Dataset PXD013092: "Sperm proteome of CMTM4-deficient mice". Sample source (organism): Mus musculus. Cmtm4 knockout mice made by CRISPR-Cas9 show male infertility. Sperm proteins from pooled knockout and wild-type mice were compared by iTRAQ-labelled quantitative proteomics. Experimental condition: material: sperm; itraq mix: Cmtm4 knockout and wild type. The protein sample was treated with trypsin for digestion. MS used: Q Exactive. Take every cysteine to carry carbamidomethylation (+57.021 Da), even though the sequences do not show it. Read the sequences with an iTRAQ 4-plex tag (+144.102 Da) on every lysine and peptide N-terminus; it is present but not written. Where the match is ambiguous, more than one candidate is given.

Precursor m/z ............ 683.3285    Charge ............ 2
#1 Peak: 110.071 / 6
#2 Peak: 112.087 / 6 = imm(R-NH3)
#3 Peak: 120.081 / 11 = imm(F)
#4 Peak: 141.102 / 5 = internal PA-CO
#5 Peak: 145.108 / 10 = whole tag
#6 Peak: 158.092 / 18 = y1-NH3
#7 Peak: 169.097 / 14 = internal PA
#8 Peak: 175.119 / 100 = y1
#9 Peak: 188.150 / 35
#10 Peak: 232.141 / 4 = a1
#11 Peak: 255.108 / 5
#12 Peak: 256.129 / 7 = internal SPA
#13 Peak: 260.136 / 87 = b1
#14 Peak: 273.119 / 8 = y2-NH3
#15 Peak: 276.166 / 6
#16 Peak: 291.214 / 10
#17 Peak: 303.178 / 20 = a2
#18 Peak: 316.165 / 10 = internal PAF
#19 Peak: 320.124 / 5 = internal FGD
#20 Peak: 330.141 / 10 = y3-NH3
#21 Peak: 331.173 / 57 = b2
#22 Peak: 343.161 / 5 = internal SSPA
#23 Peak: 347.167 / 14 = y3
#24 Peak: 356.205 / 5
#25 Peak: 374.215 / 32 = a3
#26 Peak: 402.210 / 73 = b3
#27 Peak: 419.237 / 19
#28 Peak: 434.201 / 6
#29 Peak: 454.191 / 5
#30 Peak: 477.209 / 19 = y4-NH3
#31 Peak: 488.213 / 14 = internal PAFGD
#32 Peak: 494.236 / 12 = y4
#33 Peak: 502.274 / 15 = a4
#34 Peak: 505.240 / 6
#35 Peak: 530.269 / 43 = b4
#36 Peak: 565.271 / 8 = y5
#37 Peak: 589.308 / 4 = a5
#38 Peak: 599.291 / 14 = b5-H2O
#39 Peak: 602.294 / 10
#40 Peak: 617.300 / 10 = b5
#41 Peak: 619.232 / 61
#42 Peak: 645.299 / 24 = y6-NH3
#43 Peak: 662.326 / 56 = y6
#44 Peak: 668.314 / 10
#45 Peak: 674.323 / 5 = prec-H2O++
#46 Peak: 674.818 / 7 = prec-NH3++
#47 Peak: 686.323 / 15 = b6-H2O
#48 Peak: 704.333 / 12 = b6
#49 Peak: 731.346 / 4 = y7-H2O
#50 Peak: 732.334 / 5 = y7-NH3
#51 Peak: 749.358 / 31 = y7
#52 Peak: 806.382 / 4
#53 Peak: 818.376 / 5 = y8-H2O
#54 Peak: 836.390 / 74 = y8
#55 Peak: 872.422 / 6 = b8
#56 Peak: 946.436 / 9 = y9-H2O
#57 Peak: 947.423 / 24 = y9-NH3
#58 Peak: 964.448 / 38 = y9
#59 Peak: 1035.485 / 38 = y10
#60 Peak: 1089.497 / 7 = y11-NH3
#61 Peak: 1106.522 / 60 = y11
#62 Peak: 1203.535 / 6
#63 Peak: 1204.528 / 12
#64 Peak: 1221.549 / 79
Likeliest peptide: DAAQSSPAFGDR, probability 99%
Mods: only the fixed ones
Precursor error: -1.3 ppm
Explained intensity: 79%
Bonds covered: 10 of 11
Source protein: Delta-aminolevulinic acid dehydratase (Alad, P10518)
Residues: 210-221
Species: Mus musculus
Neutral mass: 1364.642 Da
Residues the ladder does not order: G10-D11